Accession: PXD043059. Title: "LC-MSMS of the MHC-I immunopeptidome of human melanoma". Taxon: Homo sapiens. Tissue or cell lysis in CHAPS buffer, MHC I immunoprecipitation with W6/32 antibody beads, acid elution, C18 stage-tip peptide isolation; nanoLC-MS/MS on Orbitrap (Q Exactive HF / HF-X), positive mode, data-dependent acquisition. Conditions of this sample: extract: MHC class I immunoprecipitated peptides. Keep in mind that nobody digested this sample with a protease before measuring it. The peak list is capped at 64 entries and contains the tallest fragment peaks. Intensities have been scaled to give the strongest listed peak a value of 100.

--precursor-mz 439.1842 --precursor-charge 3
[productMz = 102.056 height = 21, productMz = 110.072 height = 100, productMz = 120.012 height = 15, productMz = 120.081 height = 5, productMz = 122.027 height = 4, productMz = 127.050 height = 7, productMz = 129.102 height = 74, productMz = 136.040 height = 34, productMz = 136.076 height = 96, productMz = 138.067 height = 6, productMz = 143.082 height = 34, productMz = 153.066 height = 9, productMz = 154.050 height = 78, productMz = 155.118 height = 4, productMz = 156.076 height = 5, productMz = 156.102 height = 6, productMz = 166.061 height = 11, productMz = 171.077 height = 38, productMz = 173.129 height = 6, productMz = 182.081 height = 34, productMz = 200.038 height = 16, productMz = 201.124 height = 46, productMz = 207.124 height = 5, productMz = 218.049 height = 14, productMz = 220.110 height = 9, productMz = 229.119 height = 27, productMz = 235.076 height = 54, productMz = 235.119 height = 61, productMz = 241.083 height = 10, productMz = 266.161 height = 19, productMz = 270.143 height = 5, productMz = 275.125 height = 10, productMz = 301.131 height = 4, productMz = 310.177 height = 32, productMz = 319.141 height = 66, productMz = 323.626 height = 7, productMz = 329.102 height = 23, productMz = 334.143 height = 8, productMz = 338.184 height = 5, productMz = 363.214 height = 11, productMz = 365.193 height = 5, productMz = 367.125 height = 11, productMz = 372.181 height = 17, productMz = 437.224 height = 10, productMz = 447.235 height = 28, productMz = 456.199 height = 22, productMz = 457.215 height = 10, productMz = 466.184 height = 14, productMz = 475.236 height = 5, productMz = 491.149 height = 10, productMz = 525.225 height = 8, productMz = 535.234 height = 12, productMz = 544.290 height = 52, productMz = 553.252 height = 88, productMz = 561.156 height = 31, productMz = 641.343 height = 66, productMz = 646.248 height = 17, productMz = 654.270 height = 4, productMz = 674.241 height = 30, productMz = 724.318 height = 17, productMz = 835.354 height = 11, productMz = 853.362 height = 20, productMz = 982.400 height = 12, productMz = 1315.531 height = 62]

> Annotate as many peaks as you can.
182.081 y1, 319.141 y2, 456.199 y3, 553.252 y4, 724.318 y6, 853.362 y7, 982.400 y8, 235.076 b2, 334.143 b3, 301.131 y2-H2O, 835.354 y7-H2O, 171.077 b2-CH4SO, 270.143 b3-CH4SO, 1315.531 prec, 372.181 PHH internal, 102.056 imm. E, 110.072 imm. H, 136.076 imm. Y

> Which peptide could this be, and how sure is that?
SM[Oxidation]VEEGNPHHY
Reliability: 0.99

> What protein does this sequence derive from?
rRNA-processing protein UTP23 homolog (UTP23, Q9BRU9), residues 106 to 116.

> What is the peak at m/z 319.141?
Peak m/z 319.141 -> y2: the last 2 residues (HY), charge 1+.

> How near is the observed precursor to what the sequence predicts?
The calculated value is m/z 439.1839, and the resulting error is +0.7 ppm.

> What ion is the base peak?
Peak m/z 110.072 -> imm. H: the immonium ion of histidine.